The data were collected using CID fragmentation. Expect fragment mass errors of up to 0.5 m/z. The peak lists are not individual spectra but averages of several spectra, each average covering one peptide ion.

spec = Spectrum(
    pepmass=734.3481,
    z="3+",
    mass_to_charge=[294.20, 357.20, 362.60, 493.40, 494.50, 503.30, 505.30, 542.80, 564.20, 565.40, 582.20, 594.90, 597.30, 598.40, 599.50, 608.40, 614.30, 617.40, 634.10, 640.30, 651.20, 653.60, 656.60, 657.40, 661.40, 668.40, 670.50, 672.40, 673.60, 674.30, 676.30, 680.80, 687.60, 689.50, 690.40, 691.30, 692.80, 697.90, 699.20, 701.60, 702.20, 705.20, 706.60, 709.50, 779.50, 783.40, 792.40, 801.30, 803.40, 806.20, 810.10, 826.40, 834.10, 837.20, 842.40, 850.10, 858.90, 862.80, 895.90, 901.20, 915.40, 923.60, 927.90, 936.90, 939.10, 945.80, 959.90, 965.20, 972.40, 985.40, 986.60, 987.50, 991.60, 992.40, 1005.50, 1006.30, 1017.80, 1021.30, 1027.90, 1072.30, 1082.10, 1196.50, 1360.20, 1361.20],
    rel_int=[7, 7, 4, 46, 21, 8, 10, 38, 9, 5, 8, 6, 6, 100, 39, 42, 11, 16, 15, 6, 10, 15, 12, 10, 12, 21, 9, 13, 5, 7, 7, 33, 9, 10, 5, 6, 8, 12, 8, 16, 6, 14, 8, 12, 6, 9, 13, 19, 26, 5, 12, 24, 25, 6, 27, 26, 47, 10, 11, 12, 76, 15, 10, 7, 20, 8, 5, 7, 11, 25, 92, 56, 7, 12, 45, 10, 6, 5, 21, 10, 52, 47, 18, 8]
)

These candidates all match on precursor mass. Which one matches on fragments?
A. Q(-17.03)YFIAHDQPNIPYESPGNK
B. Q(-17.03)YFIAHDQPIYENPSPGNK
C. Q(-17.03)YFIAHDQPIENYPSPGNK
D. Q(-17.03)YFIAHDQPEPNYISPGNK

Best fit: B
Matched b and y ions stand at 8 for A, 15 for B, 12 for C and 7 for D.

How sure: firm, 99%
Annotation:
| m/z | ion |
|---|---|
| 357.20 | y7²⁺ |
| 503.30 | y9²⁺ |
| 608.40 | y11²⁺ |
| 672.40 | y12²⁺ |
| 680.80 | b11²⁺ |
| 834.10 | y15²⁺ |
| 842.40 | y8 |
| 986.60 | b8 |
| 987.50 | b8 iso1 |
| 1005.50 | y9 |
| 1027.90 | b18²⁺ |
| 1196.50 | b10 |